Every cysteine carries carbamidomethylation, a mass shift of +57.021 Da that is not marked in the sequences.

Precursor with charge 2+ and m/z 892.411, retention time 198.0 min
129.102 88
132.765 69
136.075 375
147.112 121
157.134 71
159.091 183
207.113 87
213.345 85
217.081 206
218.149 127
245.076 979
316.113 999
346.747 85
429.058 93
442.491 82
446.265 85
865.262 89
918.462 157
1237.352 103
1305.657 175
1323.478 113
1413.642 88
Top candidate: DEAYSSNVQCLAEVAK
Confidence: probable
Not ruled out: none
Matched intensity: 74%; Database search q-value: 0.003; Observed mass: 1782.807 Da; Residues whose order the peaks leave open: D1-E2, S5-V8, Q9-A12, E13-V14
Identified fragments:
129.102 88 y1-H2O
132.765 69 unknown
136.075 375 Imm-Y
147.112 121 y1
157.134 71 unknown
159.091 183 unknown
207.113 87 unknown
213.345 85 unknown
217.081 206 a2
218.149 127 y2
245.076 979 b2
316.113 999 b3
346.747 85 unknown
429.058 93 unknown
442.491 82 unknown
446.265 85 y4
865.262 89 unknown
918.462 157 y8
1237.352 103 unknown
1305.657 175 y12
1323.478 113 unknown
1413.642 88 unknown

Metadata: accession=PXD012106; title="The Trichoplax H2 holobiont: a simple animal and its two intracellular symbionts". The sample was obtained from Trichoplax sp. H2. Conditions of this sample: material: whole animals. The protein sample was treated with trypsin for digestion. Recorded with HCD fragmentation (instrument: Q Exactive).